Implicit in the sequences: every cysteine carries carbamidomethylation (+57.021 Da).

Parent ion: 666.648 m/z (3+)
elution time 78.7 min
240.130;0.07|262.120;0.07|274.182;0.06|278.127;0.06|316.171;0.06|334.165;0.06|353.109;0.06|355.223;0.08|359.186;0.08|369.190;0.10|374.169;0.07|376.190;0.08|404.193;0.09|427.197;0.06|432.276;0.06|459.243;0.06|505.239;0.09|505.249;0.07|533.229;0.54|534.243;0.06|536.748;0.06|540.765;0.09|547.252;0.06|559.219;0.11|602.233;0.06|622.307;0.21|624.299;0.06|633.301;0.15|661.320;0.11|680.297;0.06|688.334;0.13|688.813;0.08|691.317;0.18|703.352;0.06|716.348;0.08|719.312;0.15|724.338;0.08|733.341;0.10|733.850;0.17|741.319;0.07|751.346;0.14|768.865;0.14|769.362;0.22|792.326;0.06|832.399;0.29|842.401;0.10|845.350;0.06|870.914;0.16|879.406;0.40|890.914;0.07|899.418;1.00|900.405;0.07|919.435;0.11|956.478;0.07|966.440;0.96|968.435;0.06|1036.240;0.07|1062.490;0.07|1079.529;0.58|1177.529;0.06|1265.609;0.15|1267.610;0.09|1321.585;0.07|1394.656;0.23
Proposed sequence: SLGGFAAEWLSQEYFHR
Assignment confidence: 0.99
Alternatives: none in contention
Chemical formula: C93H128N24O26 | Monoisotopic mass: 1996.9432 Da | Bond coverage: 12 of 16 | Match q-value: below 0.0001 | From protein: E3 ubiquitin-protein ligase RNF213 (RNF213, Q63HN8) | Protein positions: 3274-3290 | Protein's organism: Homo sapiens | Observed mass: 1996.922 Da | Residues whose order the peaks leave open: S1-L2, F15-R17
Peak assignments: {"240.130": "b(3)-H2O", "262.120": "internal-GGF", "459.243": "y(3)", "622.307": "y(4)", "624.299": "y(9)-H2O++", "633.301": "y(9)++", "688.813": "y(10)-H2O++", "724.338": "y(11)-H2O++", "733.341": "b(8)", "751.346": "y(5)", "768.865": "y(12)++", "769.362": "y(12)++ M+1", "842.401": "y(13)++", "870.914": "y(14)++", "879.406": "y(6)", "890.914": "y(15)-NH3++", "899.418": "y(15)++", "919.435": "b(9)", "966.440": "y(7)", "1062.490": "y(8)-NH3", "1079.529": "y(8)", "1265.609": "y(9)", "1394.656": "y(10)"}

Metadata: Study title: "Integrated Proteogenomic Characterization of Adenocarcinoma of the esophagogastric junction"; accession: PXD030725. Biological source: Homo sapiens. Conditions of this sample: material: esophagogastric junction tissue. Peptides were generated by digestion with trypsin. Spectra were acquired on autoflex.